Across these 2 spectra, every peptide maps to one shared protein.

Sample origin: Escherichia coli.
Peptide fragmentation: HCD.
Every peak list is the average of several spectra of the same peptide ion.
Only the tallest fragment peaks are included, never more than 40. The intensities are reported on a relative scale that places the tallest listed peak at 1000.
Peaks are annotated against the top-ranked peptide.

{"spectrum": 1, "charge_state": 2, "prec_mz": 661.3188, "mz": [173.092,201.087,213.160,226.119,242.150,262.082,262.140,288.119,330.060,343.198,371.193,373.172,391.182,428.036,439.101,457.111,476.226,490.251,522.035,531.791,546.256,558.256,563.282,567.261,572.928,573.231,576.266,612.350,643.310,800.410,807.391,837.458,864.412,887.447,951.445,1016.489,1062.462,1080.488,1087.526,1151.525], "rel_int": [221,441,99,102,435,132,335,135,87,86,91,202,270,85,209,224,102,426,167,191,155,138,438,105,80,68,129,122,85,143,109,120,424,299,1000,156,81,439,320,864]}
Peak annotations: [(951.445, "y9"), (1151.525, "y11"), (201.087, "int. AE"), (1080.488, "y10"), (242.150, "b3"), (490.251, "y4"), (864.412, "y8"), (262.140, "y2"), (1087.526, "y11-CH4SO"), (887.447, "y9-CH4SO"), (391.182, "y3"), (173.092, "int. AE-CO"), (373.172, "y3-H2O"), (1016.489, "y10-CH4SO"), (800.410, "y8-CH4SO"), (288.119, "int. AES"), (262.082, "int. GM(ox)G"), (576.266, "y11++"), (807.391, "y7"), (567.261, "y11-H2O++"), (476.226, "y9++"), (213.160, "int. IV"), (371.193, "b4"), (343.198, "a4")]
Best match: AVAESGM(ox)GIVEDK
Probability correct: 99%

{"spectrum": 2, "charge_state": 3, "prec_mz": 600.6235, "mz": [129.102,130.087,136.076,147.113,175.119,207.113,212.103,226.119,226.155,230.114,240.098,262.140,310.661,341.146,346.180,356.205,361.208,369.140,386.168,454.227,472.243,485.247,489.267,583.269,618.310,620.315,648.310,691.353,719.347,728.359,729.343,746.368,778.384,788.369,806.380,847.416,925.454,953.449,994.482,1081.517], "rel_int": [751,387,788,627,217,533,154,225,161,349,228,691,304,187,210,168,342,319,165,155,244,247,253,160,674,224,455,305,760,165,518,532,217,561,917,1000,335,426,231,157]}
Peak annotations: [(847.416, "y7"), (806.380, "b7"), (136.076, "Imm-Y"), (719.347, "b6"), (129.102, "y1-H2O"), (262.140, "y2"), (618.310, "y5"), (147.113, "y1"), (788.369, "b7-H2O"), (746.368, "y6"), (729.343, "y6-NH3"), (648.310, "b5"), (953.449, "b8"), (130.087, "y1-NH3"), (230.114, "int. TQ"), (361.208, "y3"), (925.454, "a8"), (691.353, "a6"), (489.267, "y4"), (485.247, "b4"), (472.243, "y4-NH3"), (994.482, "y8"), (620.315, "a5"), (778.384, "a7"), (356.205, "b3"), (386.168, "int. QEQ"), (728.359, "y6-H2O"), (583.269, "b10-NH3++"), (1081.517, "y9"), (212.103, "int. TQ-H2O")]
Best match: AQREYASFTQEQVDK
Probability correct: 99%

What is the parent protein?
Bifunctional aldehyde-alcohol dehydrogenase AdhE (adhE, P0A9Q7).

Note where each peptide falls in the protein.
AQREYASFTQEQVDK (19-33), AVAESGMGIVEDK (53-65).

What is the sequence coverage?
28 of 891 amino acid residues (3%).